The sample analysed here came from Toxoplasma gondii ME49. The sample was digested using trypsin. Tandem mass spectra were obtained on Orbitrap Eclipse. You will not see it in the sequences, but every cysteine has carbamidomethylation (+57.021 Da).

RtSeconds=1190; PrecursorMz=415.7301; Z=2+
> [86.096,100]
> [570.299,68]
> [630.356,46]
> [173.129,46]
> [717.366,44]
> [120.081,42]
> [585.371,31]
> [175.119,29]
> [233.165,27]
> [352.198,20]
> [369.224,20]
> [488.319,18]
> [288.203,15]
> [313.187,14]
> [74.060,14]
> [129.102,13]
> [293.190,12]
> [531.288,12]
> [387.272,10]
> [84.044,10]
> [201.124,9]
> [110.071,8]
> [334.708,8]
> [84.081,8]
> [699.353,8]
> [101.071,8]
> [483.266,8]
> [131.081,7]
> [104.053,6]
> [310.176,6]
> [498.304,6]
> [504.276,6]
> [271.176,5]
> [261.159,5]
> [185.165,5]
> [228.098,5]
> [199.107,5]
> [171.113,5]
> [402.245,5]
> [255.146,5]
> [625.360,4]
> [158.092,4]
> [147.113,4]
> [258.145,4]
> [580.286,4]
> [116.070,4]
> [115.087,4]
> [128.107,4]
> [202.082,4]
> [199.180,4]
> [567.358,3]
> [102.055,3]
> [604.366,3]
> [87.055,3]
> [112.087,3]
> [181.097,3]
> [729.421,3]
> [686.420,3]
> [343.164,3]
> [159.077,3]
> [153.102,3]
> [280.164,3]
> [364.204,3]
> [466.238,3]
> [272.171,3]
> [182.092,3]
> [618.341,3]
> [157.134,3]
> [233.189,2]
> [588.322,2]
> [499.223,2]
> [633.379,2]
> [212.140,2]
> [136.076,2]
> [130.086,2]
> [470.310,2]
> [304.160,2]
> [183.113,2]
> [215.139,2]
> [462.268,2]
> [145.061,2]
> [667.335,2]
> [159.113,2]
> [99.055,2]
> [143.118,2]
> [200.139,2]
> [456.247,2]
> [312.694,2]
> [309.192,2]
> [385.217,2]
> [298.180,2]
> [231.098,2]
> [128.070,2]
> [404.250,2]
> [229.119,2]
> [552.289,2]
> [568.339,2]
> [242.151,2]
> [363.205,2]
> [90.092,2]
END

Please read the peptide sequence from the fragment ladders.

Charge 2+ and m/z 415.7301 put the neutral mass of the precursor at 829.446 Da.

y series from the C-terminal end, starting value H2O + H+ (19.018):
y1 175.119: +156.101 = R
y2 272.171: +97.052 = P
y3 369.224: +97.053 = P
y4 483.266: +114.042 = N
y5 570.299: +87.033 = S
y6 717.366: +147.067 = F
The last y ion falls 113.09 short of MH+, which corresponds to L/I

With a calculated mass of 829.445 Da, IFSNPPR is the matched peptide. Telling L from I takes more than these masses.

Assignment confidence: very strong
Annotation:
immonium L/I	86.096
immonium N	87.055
immonium R-NH3	112.087
immonium F	120.081
y1-NH3	158.092
y1	175.119
internal SN	202.082
a2	233.165
y2-NH3	255.146
b2	261.159
y2	272.171
y3-NH3	352.198
y3	369.224
y4-NH3	466.238
y4	483.266
y5-H2O	552.289
y5	570.299
y6-H2O	699.353
y6	717.366
Looks chimeric with: GSTPTVLR, 2+, precursor 415.74. Ions: b2 145.061, y2 288.203, b4 343.164, y3 387.272, y4 488.319, y5 585.371, y6 686.420